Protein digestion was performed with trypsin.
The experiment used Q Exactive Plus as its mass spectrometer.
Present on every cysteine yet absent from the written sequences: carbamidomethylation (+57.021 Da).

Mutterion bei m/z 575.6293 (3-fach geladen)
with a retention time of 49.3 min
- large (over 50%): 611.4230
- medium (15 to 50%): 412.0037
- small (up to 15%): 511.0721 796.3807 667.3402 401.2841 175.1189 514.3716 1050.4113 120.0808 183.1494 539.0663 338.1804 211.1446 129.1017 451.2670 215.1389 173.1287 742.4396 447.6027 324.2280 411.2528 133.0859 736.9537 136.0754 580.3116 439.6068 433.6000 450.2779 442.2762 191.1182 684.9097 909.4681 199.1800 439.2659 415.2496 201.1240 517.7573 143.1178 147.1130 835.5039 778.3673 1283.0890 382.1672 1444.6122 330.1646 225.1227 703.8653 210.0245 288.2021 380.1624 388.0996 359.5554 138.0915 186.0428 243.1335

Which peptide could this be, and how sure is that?
ISQSTLDALESELYR
Probability correct: 99%
Runners-up: -

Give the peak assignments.
136.0754 Imm-Y; 173.1287 a2; 175.1189 y1; 201.1240 b2; 338.1804 y2; 451.2670 y3; 580.3116 y4; 667.3402 y5; 778.3673 y6-H2O; 796.3807 y6; 909.4681 y7

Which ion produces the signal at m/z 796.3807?
At m/z 796.3807: y6, corresponding to the last 6 residues (ESELYR), charge 1+.

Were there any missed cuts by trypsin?
No, none.

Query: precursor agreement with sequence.
The theoretical value, m/z 575.6282, yields a relative error of +1.9 ppm.

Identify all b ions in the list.
b2.